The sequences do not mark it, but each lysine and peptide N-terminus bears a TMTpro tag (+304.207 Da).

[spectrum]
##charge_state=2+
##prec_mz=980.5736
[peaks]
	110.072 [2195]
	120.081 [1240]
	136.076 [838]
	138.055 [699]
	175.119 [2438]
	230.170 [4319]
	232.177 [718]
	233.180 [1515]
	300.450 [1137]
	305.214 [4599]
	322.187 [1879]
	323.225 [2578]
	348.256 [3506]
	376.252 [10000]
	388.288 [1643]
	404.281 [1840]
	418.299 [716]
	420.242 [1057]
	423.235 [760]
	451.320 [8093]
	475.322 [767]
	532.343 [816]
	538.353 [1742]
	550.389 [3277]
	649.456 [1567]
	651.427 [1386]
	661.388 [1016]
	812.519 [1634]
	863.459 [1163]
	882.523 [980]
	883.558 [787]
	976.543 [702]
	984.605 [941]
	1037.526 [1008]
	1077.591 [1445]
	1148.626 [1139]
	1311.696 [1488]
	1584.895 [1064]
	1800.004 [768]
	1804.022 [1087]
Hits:
1. APSTW[Oxidation]LTAYVVK (0.90)
Modifications: oxidation on W5
Calculated mass: 1959.1326 Da
Mass error: +0.0 ppm
Explained intensity: 58%
Protein match: Complement C3 (C3, P01024)
Order not fixed by the main ion series: P2-T4
Peaks accounted for: b1 (376.252); y1 (451.320); tag ion (305.214); a1 (348.256); y2 (550.389); y4 (812.519); y3 (649.456); b9 (1311.696); b7 (1077.591); b5 (863.459); b8 (1148.626); y11 (1584.895); b4 (661.388); y6 (984.605); imm(Y) (136.076); a3 (532.343); y5 (883.558); b6 (976.543)

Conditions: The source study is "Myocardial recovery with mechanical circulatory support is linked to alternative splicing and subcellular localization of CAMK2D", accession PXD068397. The sample material stems from Homo sapiens. Proteins were proteolysed with trypsin. Acquisition instrument: Q Exactive HF-X. The peak lists were processed by MaxQuant, which moves fragments of known charge to their 1+ m/z.